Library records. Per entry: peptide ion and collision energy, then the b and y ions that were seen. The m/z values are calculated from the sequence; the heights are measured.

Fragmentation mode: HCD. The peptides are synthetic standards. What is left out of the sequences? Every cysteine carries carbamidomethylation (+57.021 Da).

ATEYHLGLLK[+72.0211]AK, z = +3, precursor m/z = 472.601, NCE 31
BEGIN PEAKS
147.113 | 100% y1,
173.092 | 66% b2,
218.150 | 49% y2,
302.135 | 17% b3,
358.174 | 3% b6(2+),
418.266 | 54% y3,
476.303 | 74% y8(2+),
531.350 | 44% y4,
557.835 | 16% y9(2+),
622.356 | 38% y10(2+),
644.434 | 16% y5,
672.880 | 72% y11(2+),
701.456 | 79% y6,
772.362 | 4% b7,
814.540 | 58% y7,
951.599 | 23% y8,
998.531 | 3% b9,
1114.662 | 16% y9
END PEAKS

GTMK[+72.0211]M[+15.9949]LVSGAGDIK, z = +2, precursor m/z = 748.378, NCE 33
BEGIN PEAKS
147.113 | 49% y1,
159.076 | 6% b2,
260.197 | 47% y2,
375.224 | 5% y3,
432.245 | 23% y4,
490.233 | 10% b4,
503.282 | 9% y5,
560.304 | 39% y6,
603.824 | 17% y11(2+),
637.268 | 6% b5,
647.336 | 100% y7,
669.344 | 73% y12(2+),
746.404 | 65% y8,
750.352 | 4% b6,
859.488 | 70% y9,
936.453 | 6% b8,
1006.524 | 41% y10,
1206.640 | 17% y11
END PEAKS

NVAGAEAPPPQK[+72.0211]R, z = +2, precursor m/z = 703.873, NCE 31
BEGIN PEAKS
175.119 | 18% y1,
214.119 | 30% b2,
285.156 | 21% b3,
397.730 | 18% y6(2+),
413.214 | 5% b5,
433.248 | 3% y7(2+),
542.257 | 9% b6,
600.346 | 2% y4,
613.294 | 8% b7,
697.399 | 12% y5,
710.347 | 1% b8,
794.452 | 100% y6,
807.400 | 1% b9,
865.489 | 22% y7,
994.532 | 10% y8,
1032.511 | 4% b11,
1065.569 | 4% y9,
1122.590 | 20% y10,
1193.627 | 11% y11
END PEAKS

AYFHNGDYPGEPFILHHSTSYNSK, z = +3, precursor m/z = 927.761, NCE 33
BEGIN PEAKS
147.113 | 52% y1,
234.145 | 58% y2,
235.108 | 33% b2,
256.129 | 14% y4(2+),
348.188 | 33% y3,
462.215 | 8% y8(2+),
511.251 | 19% y4,
519.235 | 46% b4,
530.744 | 48% y9(2+),
587.286 | 48% y10(2+),
598.283 | 18% y5,
626.257 | 11% b11(2+),
633.278 | 34% b5,
690.299 | 16% b6,
699.331 | 30% y6,
765.889 | 45% y13(2+),
786.363 | 82% y7,
805.326 | 64% b7,
907.447 | 39% y16(2+),
923.422 | 100% y8,
968.390 | 100% b8,
988.979 | 19% y17(2+),
1060.481 | 80% y9,
1075.003 | 16% y19(2+),
1092.500 | 17% b19(2+),
1122.464 | 19% b10,
1132.024 | 14% y20(2+),
1173.565 | 43% y10,
1200.554 | 12% y21(2+),
1251.506 | 71% b11,
1286.649 | 14% y11,
1495.628 | 12% b13,
1530.770 | 46% y13
END PEAKS

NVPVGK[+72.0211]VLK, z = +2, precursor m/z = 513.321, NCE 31
BEGIN PEAKS
147.113 | 18% y1,
214.119 | 31% b2,
260.197 | 6% y2,
311.171 | 3% b3,
359.265 | 3% y3,
406.766 | 85% y7(2+),
410.240 | 1% b4,
440.269 | 1% b8(2+),
467.261 | 2% b5,
559.381 | 3% y4,
616.403 | 32% y5,
715.471 | 14% y6,
812.524 | 100% y7
END PEAKS